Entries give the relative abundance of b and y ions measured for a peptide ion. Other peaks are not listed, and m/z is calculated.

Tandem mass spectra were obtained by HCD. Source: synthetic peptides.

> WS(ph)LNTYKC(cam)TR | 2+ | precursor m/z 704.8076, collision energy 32
175.119 / 27 y1; 276.167 / 12 y2; 414.705 / 16 y6^2+; 436.197 / 47 y3
471.727 / 21 y7^2+; 528.269 / 17 y8^2+; 564.292 / 51 y4; 727.356 / 69 y5
828.403 / 71 y6; 942.446 / 100 y7; 1055.530 / 21 y8

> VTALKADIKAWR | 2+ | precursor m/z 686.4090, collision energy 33
175.119 / 30 y1; 201.123 / 14 b2; 272.160 / 24 b3; 361.198 / 4 y2
385.245 / 8 b4; 430.243 / 4 y7^2+; 432.235 / 14 y3; 494.290 / 26 y8^2+
550.832 / 26 y9^2+; 560.330 / 14 y4; 584.377 / 4 b6; 586.351 / 26 y10^2+
636.875 / 34 y11^2+; 673.414 / 28 y5; 699.404 / 4 b7; 788.441 / 30 y6
859.478 / 100 y7; 987.573 / 64 y8; 1100.657 / 18 y9; 1171.695 / 22 y10

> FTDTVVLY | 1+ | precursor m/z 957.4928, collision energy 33
182.081 / 5 y1; 249.123 / 64 b2; 295.165 / 17 y2; 364.150 / 64 b3
465.198 / 100 b4; 564.266 / 81 b5; 663.335 / 26 b6; 776.419 / 5 b7

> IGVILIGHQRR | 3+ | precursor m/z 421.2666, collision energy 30
171.113 / 5 b2; 175.119 / 9 y1; 270.181 / 7 b3; 327.183 / 3 y5^2+
383.265 / 3 b4; 383.725 / 5 y6^2+; 440.267 / 22 y7^2+; 496.809 / 35 y8^2+
546.343 / 20 y9^2+; 574.854 / 100 y10^2+; 653.359 / 2 y5; 992.611 / 1 y8

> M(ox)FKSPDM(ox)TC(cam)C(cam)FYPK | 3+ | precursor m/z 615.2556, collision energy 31
147.113 / 31 y1; 244.166 / 100 y2; 295.111 / 12 b2; 361.663 / 6 b6^2+
407.229 / 20 y3; 423.206 / 3 b3; 435.180 / 7 b7^2+; 437.683 / 5 y6^2+
485.704 / 3 b8^2+; 488.207 / 7 y7^2+; 510.238 / 10 b4; 554.297 / 13 y4
667.764 / 4 y10^2+; 711.280 / 4 y11^2+; 714.328 / 29 y5; 722.318 / 25 b6
775.328 / 6 y12^2+; 869.353 / 3 b7; 874.359 / 45 y6; 975.406 / 32 y7
1122.442 / 4 y8

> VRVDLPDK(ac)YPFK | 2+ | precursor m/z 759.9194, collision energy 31
147.113 / 18 y1; 256.177 / 5 b2; 294.181 / 16 y2; 355.245 / 2 b3
391.234 / 98 y3; 470.272 / 41 b4; 483.274 / 16 b8^2+; 554.297 / 15 y4
564.806 / 6 b9^2+; 583.356 / 22 b5; 613.332 / 2 b10^2+; 710.385 / 2 y11^2+
724.403 / 22 y5; 795.436 / 58 b7; 839.430 / 2 y6; 936.483 / 16 y7
965.541 / 50 b8; 1049.567 / 15 y8; 1128.605 / 100 b9; 1164.594 / 3 y9
1263.662 / 6 y10; 1372.726 / 10 b11

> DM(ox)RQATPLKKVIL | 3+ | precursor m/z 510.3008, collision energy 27
132.102 / 64 y1; 245.186 / 17 y2; 274.118 / 13 b4^2+; 309.637 / 33 b5^2+
360.161 / 93 b6^2+; 405.794 / 100 y7^2+; 408.687 / 11 b7^2+; 456.318 / 11 y8^2+
472.349 / 4 y4; 547.229 / 12 b4; 593.324 / 13 b10^2+; 600.444 / 21 y5
618.266 / 43 b5; 642.858 / 41 b11^2+; 699.400 / 53 b12^2+; 713.528 / 14 y6
719.314 / 59 b6; 810.581 / 86 y7

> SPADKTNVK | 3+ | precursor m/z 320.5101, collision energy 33
147.113 / 100 y1; 185.092 / 23 b2; 246.181 / 32 y2; 295.187 / 15 y5^2+
352.701 / 40 y6^2+; 360.224 / 34 y3; 388.219 / 41 y7^2+; 461.272 / 82 y4
589.367 / 44 y5; 704.394 / 38 y6; 775.431 / 18 y7

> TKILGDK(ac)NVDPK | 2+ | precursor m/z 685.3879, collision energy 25
147.113 / 18 y1; 230.150 / 25 b2; 244.166 / 100 y2; 343.234 / 17 b3
359.193 / 3 y3; 456.318 / 8 b4; 570.817 / 3 y10^2+; 572.304 / 2 y5
628.366 / 3 b6; 742.409 / 3 y6; 857.436 / 3 y7; 914.458 / 26 y8
1011.583 / 8 b9; 1027.542 / 27 y9; 1126.610 / 93 b10; 1140.626 / 27 y10

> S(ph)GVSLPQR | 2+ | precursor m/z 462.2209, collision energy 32
175.119 / 12 y1; 225.027 / 1 b2; 303.178 / 1 y2; 324.096 / 13 b3
400.230 / 43 y3; 513.314 / 14 y4; 600.346 / 100 y5; 699.415 / 3 y6
756.436 / 3 y7